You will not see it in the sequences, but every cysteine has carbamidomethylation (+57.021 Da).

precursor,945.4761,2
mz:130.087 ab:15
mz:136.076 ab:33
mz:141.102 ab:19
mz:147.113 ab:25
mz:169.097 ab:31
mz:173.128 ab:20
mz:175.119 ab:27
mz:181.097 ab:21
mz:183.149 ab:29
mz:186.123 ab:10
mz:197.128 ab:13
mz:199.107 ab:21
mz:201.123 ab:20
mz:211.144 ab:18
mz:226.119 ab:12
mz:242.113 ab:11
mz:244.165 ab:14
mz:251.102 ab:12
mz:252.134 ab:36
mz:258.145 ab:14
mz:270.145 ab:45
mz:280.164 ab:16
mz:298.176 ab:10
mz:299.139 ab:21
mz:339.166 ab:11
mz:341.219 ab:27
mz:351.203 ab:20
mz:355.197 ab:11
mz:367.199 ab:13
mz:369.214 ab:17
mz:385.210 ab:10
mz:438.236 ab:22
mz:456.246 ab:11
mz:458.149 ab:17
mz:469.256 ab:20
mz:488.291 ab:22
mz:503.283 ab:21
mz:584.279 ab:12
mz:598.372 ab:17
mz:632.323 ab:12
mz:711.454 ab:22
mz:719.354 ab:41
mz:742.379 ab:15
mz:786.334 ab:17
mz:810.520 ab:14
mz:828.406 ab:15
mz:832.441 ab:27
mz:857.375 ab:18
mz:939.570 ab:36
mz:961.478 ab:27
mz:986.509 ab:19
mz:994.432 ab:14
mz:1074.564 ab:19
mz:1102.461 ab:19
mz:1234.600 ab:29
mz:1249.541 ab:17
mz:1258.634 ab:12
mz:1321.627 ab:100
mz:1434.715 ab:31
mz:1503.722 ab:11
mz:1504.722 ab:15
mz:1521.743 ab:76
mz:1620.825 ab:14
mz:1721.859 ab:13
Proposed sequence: APTVSISCLELSENLEK
P(correct): 99%
PTMs: only the fixed ones
Chemical formula: C80H136N20O30S
Error: -4.0 ppm
Bond coverage: 13 of 16
From protein: Proton-coupled zinc antiporter SLC30A1 (Slc30a1, Q60738)
Measured neutral mass: 1888.938 Da
Annotated peaks: 147.113 = y1, 503.283 = y4, 632.323 = y5, 719.354 = y6, 832.441 = y7, 961.478 = y8, 1074.564 = y9, 1234.600 = y10, 1321.627 = y11, 1434.715 = y12, 1521.743 = y13, 1620.825 = y14, 1721.859 = y15, 169.097 = b2, 270.145 = b3, 369.214 = b4, 456.246 = b5, 1258.634 = b12, 130.087 = y1-NH3, 258.145 = y2-H2O, 1503.722 = y13-H2O, 1504.722 = y13-NH3, 252.134 = b3-H2O, 351.203 = b4-H2O, 438.236 = b5-H2O, 141.102 = a2, 341.219 = a4, 173.128 = int TV-CO, 181.097 = int PT-H2O, 199.107 = int PT, 201.123 = int TV, 280.164 = int PTV-H2O, 298.176 = int PTV, 385.210 = int PTVS

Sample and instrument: Taxon: Mus musculus. The sample: genotype: wild type. Proteolytic enzyme: trypsin. Peptides were fragmented with HCD and the spectra were recorded on Q Exactive Plus.